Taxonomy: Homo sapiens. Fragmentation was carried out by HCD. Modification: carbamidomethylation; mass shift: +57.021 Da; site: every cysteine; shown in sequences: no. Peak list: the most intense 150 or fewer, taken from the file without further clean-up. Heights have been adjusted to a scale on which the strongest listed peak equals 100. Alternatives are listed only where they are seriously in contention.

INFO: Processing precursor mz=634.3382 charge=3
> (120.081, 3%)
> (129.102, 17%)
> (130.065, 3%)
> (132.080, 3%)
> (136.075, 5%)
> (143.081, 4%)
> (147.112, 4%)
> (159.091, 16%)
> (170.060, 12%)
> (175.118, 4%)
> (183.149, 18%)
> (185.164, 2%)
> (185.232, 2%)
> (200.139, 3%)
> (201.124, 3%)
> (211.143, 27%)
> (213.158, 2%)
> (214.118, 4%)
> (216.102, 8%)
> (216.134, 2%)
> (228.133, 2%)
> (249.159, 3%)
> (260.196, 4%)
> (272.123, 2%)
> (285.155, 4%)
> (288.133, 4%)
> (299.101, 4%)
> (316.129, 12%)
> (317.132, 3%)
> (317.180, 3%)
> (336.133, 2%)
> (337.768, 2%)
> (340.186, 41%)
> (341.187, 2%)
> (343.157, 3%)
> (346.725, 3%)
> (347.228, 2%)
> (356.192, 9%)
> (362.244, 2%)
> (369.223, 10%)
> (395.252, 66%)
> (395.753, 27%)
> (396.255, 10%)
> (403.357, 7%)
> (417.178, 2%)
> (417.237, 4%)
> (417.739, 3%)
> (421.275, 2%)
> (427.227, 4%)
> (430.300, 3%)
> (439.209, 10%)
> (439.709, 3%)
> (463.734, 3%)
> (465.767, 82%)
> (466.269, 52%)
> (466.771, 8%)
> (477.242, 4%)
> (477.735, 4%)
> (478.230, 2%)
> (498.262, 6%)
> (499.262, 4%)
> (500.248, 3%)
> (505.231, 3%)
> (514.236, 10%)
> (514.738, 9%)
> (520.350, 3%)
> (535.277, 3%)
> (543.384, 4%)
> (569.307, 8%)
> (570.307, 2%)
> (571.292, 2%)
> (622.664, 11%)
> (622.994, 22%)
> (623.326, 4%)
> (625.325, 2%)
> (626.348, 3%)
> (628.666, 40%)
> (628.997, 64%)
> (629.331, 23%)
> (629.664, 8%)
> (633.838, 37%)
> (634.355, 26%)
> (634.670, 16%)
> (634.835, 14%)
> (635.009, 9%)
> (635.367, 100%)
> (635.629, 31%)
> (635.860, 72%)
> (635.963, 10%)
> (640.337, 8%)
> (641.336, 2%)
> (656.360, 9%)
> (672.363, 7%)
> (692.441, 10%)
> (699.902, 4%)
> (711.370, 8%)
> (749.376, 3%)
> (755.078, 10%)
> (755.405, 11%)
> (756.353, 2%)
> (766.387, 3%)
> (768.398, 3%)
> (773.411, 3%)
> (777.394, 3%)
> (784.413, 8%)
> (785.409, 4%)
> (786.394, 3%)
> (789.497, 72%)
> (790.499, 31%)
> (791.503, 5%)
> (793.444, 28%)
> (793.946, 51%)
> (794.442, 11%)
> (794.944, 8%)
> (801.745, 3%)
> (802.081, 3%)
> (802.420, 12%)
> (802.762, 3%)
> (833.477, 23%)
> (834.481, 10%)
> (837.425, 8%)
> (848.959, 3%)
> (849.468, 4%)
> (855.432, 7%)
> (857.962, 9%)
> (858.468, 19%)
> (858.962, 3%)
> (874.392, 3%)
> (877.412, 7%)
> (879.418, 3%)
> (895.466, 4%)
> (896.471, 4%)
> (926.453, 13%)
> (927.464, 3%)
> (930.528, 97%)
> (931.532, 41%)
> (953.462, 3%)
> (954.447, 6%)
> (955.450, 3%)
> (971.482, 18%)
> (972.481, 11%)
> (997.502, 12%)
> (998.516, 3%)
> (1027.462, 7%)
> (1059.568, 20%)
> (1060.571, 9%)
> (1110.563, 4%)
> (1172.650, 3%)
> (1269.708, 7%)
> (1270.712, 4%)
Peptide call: WETSKPLEPPSEFIIK
Assignment confidence: confident, 99%
Mods: none
Calculated mass: 1899.9982 Da
Backbone bonds with an ion: 11 of 15
Organism: Homo sapiens
Precursor neutral mass: 1899.993 Da
Order taken from the database: S4-K5, P10-E12, F13-I14
Annotation:
m/z 930.528: y8
m/z 465.767: y8++
m/z 628.997: parent-NH3+++ 13C
m/z 466.269: y8++ 13C
m/z 793.946: y14++ 13C
m/z 340.186: int(PLE)
m/z 931.532: y8 13C
m/z 628.666: parent-NH3+++
m/z 793.444: y14++
m/z 833.477: y7
m/z 629.331: parent-NH3+++ 13C2
m/z 1059.568: y9
m/z 858.468: y15++ 13C
m/z 971.482: b8
m/z 129.102: y1-H2O
m/z 159.091: imm(W)
m/z 316.129: b2
m/z 972.481: b8 13C
m/z 794.442: y14++ 13C2
m/z 834.481: y7 13C
m/z 1060.571: y9 13C
m/z 857.962: y15++
m/z 794.944: y14++ 13C3
m/z 629.664: parent-NH3+++ 13C3
m/z 466.771: y8++ 13C2
m/z 1269.708: y11
m/z 954.447: b8-NH3
m/z 417.237: y7++
m/z 849.468: y15-H2O++ 13C
m/z 288.133: a2
m/z 477.735: b8-NH3++
m/z 147.112: y1
m/z 1270.712: y11 13C
m/z 260.196: y2
m/z 477.242: b8-H2O++
m/z 1172.650: y10
m/z 953.462: b8-H2O
m/z 520.350: y4
m/z 317.180: int(TSK)
m/z 848.959: y15-H2O++
m/z 417.739: y7++ 13C
m/z 955.450: b8-NH3 13C
m/z 626.348: y11-H2O++
m/z 120.081: imm(F)
m/z 317.132: b2 13C
m/z 858.962: y15++ 13C2
m/z 756.353: b13-NH3++
m/z 341.187: int(PLE) 13C
m/z 417.178: b3